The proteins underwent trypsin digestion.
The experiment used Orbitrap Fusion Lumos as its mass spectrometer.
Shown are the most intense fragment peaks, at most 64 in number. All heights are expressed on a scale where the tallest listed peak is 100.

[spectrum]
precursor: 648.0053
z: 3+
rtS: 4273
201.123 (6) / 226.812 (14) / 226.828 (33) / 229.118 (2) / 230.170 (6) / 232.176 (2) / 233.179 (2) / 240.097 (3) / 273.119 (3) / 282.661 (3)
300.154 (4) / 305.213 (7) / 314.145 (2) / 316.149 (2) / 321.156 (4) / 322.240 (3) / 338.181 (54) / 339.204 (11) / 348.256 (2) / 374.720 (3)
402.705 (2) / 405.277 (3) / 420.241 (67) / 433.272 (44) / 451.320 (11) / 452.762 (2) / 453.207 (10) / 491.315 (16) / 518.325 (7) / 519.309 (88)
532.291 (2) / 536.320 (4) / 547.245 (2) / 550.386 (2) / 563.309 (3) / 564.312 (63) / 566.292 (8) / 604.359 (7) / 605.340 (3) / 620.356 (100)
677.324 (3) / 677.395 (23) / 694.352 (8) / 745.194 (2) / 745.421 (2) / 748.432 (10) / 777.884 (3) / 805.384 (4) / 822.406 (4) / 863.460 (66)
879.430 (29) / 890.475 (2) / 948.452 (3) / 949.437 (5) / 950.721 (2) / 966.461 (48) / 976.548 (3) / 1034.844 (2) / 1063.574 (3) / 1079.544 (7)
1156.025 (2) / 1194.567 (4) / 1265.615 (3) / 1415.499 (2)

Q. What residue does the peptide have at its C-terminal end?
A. The residue is arginine (R).

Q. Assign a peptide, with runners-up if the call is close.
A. (+304.21)-QMLADISGQQLDYR [0.99]

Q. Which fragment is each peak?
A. 201.123 is IS internal, 229.118 is DI internal, 273.119 is SGQ internal, 300.154 is LAD internal, 305.213 is cleaved tag, 314.145 is GQQ internal, 316.149 is DIS internal, 321.156 is y2-NH3+, 338.181 is y2+, 402.705 is y6-H2O++, 405.277 is a1+, 433.272 is b1+, 453.207 is y3+, 536.320 is a2+, 564.312 is b2+, 566.292 is y4+, 677.324 is y5-NH3+, 677.395 is b3+, 694.352 is y5+, 748.432 is b4+, 805.384 is y6-NH3+, 822.406 is y6+, 863.460 is b5+, 879.430 is y7+, 948.452 is y8-H2O+, 949.437 is y8-NH3+, 966.461 is y8+, 976.548 is b6+, 1063.574 is b7+, 1079.544 is y9+, 1194.567 is y10+, 1265.615 is y11+